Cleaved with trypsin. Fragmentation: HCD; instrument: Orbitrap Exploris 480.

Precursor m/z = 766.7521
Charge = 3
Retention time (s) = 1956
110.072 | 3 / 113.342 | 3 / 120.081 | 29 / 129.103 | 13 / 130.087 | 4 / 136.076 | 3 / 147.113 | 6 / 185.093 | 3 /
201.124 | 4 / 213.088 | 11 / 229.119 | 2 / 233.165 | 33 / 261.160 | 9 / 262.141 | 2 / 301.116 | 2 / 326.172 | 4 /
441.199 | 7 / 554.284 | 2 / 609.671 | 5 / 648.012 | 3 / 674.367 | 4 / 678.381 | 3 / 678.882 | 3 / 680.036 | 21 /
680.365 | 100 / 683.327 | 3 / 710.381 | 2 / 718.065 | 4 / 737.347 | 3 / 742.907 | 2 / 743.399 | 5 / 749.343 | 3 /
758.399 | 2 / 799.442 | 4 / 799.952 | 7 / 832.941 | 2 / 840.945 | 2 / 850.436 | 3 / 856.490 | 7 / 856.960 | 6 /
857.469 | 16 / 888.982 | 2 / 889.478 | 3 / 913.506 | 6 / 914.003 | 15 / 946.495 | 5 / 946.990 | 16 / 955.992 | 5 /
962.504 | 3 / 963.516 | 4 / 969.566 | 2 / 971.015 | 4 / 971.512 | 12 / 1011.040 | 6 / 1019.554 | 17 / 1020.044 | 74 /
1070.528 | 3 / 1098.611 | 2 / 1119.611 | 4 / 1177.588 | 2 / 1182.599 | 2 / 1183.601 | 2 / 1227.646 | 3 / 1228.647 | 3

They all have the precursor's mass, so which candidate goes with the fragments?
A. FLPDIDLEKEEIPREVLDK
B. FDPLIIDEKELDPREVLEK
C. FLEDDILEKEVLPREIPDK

A
The b and y ion matches total 15 for A, 7 for B and 4 for C.

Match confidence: almost certain, 99%
Fragment assignments:
147.113: y1
262.141: y2
856.490: y7
969.566: y8
1098.611: y9
1227.646: y10
678.381: y11 2+
742.907: y12 2+
799.442: y13 2+
856.960: y14 2+
913.506: y15 2+
971.015: y16 2+
1019.554: y17 2+
261.160: b2
962.504: b16 2+
129.103: y1-H2O
130.087: y1-NH3
1011.040: y17-NH3 2+
683.327: b6-H2O
1182.599: b10-H2O
1183.601: b10-NH3
233.165: a2
326.172: internal-LPD
441.199: internal-PDID
554.284: internal-PDIDL
710.381: internal-PREVLD
120.081: Imm-F
678.882: y11 2+ M+1
1228.647: y10 M+1